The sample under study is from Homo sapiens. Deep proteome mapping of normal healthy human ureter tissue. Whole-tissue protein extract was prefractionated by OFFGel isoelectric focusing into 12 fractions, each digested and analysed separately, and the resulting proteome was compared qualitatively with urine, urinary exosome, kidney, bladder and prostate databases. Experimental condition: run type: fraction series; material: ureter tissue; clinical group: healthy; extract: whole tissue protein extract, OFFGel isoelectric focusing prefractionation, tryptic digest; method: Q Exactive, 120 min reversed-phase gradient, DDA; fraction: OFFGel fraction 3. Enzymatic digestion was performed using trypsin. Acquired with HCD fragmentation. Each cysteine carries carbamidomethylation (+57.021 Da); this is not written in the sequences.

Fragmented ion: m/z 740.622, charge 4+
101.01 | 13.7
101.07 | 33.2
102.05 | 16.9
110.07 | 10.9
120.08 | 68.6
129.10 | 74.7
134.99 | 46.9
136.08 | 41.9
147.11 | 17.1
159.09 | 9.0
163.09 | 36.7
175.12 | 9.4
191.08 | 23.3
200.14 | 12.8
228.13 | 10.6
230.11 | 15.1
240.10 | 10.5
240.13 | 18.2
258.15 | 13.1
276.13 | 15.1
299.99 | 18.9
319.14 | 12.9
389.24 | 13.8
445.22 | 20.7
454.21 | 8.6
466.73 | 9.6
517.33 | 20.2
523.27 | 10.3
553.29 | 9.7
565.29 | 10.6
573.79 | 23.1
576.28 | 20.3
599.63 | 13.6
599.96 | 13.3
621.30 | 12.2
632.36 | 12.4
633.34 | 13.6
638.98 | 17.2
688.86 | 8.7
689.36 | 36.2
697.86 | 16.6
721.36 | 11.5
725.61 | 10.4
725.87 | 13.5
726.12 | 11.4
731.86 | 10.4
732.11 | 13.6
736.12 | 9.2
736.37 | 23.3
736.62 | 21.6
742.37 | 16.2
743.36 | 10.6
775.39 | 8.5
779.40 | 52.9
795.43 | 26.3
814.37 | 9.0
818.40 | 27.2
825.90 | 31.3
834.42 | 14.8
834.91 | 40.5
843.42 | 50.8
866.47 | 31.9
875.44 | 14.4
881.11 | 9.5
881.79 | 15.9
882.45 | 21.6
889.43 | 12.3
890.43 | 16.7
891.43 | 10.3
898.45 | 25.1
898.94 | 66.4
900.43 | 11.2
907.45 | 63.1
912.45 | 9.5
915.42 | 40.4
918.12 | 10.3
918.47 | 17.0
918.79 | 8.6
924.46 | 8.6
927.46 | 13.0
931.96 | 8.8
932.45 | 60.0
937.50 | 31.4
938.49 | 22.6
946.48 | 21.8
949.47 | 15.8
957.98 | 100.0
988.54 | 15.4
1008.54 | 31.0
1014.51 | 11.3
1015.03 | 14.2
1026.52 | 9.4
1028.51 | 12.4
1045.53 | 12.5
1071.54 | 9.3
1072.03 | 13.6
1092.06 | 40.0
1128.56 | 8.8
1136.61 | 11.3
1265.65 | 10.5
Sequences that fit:
1. [+43.0058]-FQKEIENLTQQYEEKAAAYDKLEK, probability 99%
Chemical formula: C131H203N33O45
Calculated mass: 2958.4611 Da
Share of listed intensity explained: 67%
Bond coverage: 20 of 23
Taxon: Homo sapiens
Neutral mass: 2958.459 Da
Residues the ladder does not order: K3-E4, E14-K15, L22-E23
Fragment annotation:
- y16++, 957.98
- y1-H2O, 129.10
- imm. F, 120.08
- y15-NH3++, 898.94
- y15++, 907.45
- b7, 932.45
- y13++, 779.40
- y14++, 843.42
- imm. Y, 136.08
- y14-NH3++, 834.91
- b7-NH3, 915.42
- a1, 163.09
- b5, 689.36
- imm. Q, 101.07
- y7, 866.47
- y8, 937.50
- y9, 1008.54
- b6, 818.40
- y6, 795.43
- y15-H2O++, 898.45
- precursor-NH3++++, 736.37
- b1, 191.08
- b9++, 573.79
- precursor-NH3++++ 13C, 736.62
- b4, 576.28
- y4, 517.33
- y16+++, 638.98
- y1, 147.11
- imm. E, 102.05
- y12++, 697.86
- y16-NH3++, 949.47
- int TQ, 230.11
- y14-H2O++, 834.42
- y3, 389.24
- y11++, 633.34
- y18++ 13C, 1072.03
- y2-H2O, 258.15
- b2, 319.14
- int KA, 200.14
- b8, 1045.53
- b8-NH3, 1028.51
- y5, 632.36
- y17++, 1014.51
- b9-NH3++, 565.29
- int NL, 228.13
- y11, 1265.65
- b8++, 523.27
- b7++, 466.73
- y22+++, 881.11
- y18++, 1071.54
- precursor-H2O++++, 736.12
- b9-H2O, 1128.56
- y12-H2O++, 688.86